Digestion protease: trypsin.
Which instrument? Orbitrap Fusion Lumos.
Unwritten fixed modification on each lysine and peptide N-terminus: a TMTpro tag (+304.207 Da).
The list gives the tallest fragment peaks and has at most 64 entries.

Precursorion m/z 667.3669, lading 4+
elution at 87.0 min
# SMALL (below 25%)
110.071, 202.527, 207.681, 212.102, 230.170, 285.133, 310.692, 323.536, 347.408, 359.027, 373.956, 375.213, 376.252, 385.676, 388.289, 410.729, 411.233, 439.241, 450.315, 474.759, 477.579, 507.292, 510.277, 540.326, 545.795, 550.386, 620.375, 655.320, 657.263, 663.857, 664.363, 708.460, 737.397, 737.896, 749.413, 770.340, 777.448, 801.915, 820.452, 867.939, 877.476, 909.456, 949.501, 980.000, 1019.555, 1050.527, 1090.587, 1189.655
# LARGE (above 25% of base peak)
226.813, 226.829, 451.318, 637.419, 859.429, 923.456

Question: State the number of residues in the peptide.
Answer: It contains 20 residues.

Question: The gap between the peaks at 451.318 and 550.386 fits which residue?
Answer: The separation is 99.068, consistent with valine (V) at residue mass 99.068.

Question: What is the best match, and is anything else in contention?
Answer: AMIEAGAAAVHFEDQLASVK
Confidence: very high, 99%
Other possibilities: nothing close

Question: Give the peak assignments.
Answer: 110.071 -> Imm-H | 285.133 -> int. HF | 376.252 -> b1 | 451.318 -> y1 | 507.292 -> b2 | 550.386 -> y2 | 620.375 -> b3 | 637.419 -> y3 | 663.857 -> b11++ | 664.363 -> b11++ M+1 | 708.460 -> y4 | 737.397 -> b12++ | 737.896 -> b12++ M+1 | 749.413 -> b4 | 801.915 -> b13++ | 820.452 -> b5 | 859.429 -> b14++ | 877.476 -> b6 | 923.456 -> b15++ | 980.000 -> b16++ | 1019.555 -> b8 | 1050.527 -> b18-NH3++ | 1090.587 -> b9 | 1189.655 -> b10

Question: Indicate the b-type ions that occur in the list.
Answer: b1, b2, b3, b4, b5, b6, b8, b9, b10, b11, b12, b13, b14, b15 and b16.

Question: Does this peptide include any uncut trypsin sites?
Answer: There are none.

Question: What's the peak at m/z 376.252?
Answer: m/z 376.252 represents b1, namely the first residue (A), charge 1+.